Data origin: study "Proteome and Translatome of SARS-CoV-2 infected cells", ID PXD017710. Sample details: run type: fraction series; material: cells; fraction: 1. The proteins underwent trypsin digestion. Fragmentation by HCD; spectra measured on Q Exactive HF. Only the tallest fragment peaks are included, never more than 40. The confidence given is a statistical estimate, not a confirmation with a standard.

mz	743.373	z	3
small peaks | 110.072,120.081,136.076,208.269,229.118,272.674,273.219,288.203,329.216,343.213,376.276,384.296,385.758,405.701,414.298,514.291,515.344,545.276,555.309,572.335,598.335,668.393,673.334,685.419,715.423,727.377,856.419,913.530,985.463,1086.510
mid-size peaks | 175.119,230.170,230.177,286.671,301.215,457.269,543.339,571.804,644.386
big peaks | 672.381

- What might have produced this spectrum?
  [+229.1629]-RGEIIDNDTEEEFYLR
Match probability: 0.99

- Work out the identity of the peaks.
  [(120.081, "immonium F"), (136.076, "immonium Y"), (175.119, "y1"), (230.170, "intact tag"), (286.671, "b3^2+"), (288.203, "y2"), (343.213, "b4^2+"), (457.269, "b6^2+"), (514.291, "b7^2+"), (555.309, "b3-NH3"), (571.804, "b8^2+"), (572.335, "b3"), (598.335, "y4"), (668.393, "b4-NH3"), (685.419, "b4"), (727.377, "y5"), (856.419, "y6"), (913.530, "b6"), (985.463, "y7"), (1086.510, "y8")]

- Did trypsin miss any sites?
  Uncut after R1; total 1.

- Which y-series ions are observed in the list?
  y1, y2, y4, y5, y6, y7 and y8.